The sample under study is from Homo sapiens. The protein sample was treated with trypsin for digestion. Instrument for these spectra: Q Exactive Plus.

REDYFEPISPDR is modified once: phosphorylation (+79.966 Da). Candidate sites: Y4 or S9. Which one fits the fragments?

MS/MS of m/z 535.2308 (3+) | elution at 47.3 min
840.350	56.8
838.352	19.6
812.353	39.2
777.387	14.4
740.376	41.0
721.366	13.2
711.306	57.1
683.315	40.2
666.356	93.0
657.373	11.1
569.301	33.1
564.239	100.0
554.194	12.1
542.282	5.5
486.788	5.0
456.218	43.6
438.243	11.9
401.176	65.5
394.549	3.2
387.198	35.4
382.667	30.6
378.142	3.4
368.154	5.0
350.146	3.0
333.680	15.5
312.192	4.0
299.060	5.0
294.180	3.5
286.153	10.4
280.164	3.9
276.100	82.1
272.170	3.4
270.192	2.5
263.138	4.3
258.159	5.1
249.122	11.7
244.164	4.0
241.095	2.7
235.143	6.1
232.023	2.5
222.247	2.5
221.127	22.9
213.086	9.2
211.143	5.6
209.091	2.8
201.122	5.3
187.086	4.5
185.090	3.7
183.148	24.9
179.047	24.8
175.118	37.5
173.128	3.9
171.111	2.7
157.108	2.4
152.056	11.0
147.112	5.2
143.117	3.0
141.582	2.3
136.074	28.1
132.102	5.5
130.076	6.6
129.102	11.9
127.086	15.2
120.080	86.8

It is on S9, making the peptide REDYFEPIS(+79.97)PDR. b4 at 564.239, b5 at 711.306 and b6 at 840.350: consistent with S9, not with Y4.

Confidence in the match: 0.99
Peak identities: 120.080 is imm F, 136.074 is imm Y, 157.108 is y1-18, 175.118 is y1, 183.148 is int PI-28, 185.090 is int PD-28, 211.143 is int PI, 213.086 is int PD, 286.153 is b2, 333.680 is y6-98^2+, 378.142 is int PIS(+79.97), 382.667 is y6^2+, 387.198 is y3, 401.176 is b3, 456.218 is y4-98, 554.194 is y4, 564.239 is b4, 569.301 is y5-98, 666.356 is y6-98, 683.315 is a5, 711.306 is b5, 812.353 is a6, 840.350 is b6